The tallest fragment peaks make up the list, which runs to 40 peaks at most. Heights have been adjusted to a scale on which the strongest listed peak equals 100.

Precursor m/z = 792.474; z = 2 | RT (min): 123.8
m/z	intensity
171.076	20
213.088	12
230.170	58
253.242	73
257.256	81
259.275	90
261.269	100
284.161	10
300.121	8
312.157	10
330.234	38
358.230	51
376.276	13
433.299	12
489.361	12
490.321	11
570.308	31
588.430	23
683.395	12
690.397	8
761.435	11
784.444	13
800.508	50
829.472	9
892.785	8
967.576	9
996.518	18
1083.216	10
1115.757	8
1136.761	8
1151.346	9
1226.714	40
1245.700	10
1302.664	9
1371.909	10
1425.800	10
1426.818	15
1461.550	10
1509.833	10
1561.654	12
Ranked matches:
- (+229.16)-QPDLTPDVIK(+229.16), secure
Monoisotopic mass: 1582.9336 Da | Matched intensity: 39% | Bond coverage: 7 of 9 | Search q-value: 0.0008 | Protein match: Methylthioribose-1-phosphate isomerase (MGAL_10B057151, A0A8B6H6X0) | Residues: 112-121 | Taxon: Mytilus galloprovincialis | Stretches of unproven order: P2-D3, P6-D7
Peak identities:
171.076	20	?
213.088	12	?
230.170	58	whole tag
253.242	73	?
257.256	81	?
259.275	90	?
261.269	100	?
284.161	10	?
300.121	8	?
312.157	10	int PDV
330.234	38	a1
358.230	51	b1
376.276	13	y1
433.299	12	?
489.361	12	y2
490.321	11	?
570.308	31	b3
588.430	23	y3
683.395	12	b4
690.397	8	?
761.435	11	?
784.444	13	b5
800.508	50	y5
829.472	9	?
892.785	8	?
967.576	9	?
996.518	18	b7
1083.216	10	?
1115.757	8	?
1136.761	8	?
1151.346	9	?
1226.714	40	y9
1245.700	10	?
1302.664	9	?
1371.909	10	?
1425.800	10	?
1426.818	15	?
1461.550	10	?
1509.833	10	?
1561.654	12	?

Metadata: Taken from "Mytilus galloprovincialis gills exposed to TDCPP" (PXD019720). Sample origin: Mytilus galloprovincialis. The sample: run type: fraction series; material: gills; mixed conditions: control, solvent control (acetone) and TDCPP 10 µg/L at 7 and 28 days; extract: high pH reversed-phase peptide fraction; fraction: fraction 4. Digest: trypsin. Acquisition instrument: LTQ Orbitrap Elite.